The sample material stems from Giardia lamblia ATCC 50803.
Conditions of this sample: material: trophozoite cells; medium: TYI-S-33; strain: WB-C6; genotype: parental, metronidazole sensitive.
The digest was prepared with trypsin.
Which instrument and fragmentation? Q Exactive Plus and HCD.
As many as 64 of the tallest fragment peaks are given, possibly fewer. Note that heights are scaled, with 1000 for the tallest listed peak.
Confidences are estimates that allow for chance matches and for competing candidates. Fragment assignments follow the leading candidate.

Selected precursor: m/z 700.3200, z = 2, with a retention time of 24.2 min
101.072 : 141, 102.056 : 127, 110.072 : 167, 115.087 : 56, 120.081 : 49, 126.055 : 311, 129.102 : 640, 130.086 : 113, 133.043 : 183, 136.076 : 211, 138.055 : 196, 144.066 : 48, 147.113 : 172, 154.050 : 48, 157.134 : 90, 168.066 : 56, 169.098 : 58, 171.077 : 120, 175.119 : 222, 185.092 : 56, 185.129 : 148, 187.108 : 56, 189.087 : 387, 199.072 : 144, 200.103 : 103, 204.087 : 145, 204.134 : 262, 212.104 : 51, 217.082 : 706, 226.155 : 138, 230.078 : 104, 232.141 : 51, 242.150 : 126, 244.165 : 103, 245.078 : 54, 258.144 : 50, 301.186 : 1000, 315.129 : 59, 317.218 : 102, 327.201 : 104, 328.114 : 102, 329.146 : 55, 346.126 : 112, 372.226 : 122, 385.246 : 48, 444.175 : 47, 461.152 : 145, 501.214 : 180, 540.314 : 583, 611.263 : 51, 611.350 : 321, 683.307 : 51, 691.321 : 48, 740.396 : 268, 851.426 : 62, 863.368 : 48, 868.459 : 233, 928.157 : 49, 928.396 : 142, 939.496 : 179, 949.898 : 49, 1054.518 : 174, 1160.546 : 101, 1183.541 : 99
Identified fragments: no assignments
Putative IDs: no reliable match
Observed mass: 1398.625 Da